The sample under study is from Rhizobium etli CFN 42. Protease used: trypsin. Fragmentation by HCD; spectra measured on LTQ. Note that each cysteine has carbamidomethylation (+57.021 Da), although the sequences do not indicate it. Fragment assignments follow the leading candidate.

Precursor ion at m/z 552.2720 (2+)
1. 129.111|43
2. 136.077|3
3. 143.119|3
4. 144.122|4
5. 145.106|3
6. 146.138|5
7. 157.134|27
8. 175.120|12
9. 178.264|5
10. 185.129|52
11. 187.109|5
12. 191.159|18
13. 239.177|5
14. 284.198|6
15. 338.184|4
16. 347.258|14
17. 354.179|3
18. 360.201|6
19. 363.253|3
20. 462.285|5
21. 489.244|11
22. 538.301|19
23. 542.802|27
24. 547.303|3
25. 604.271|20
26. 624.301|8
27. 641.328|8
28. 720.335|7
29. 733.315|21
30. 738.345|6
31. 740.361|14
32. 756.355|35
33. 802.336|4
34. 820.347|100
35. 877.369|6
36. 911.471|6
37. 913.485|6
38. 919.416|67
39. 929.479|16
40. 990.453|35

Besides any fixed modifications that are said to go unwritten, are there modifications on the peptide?
No, none.

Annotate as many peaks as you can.
a2 at 157.134, y1 at 175.120, b2 at 185.129, internal-VS at 187.109, b3 at 284.198, y3 at 360.201, y4 at 489.244, y5 at 604.271, y6 at 733.315, y7-18 at 802.336, y7 at 820.347, y8 at 919.416, y9 at 990.453

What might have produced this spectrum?
#1 IAVSEDEANR 0.99

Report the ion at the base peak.
mz=820.347; ion=y7; description=the last 7 residues (SEDEANR), charge 1+

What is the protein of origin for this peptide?
Aspartyl/glutamyl-tRNA(Asn/Gln) amidotransferase subunit C (gatC, Q2K940), residues 17 to 26.

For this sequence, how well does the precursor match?
Theoretical m/z 552.2700; mass error +3.6 ppm.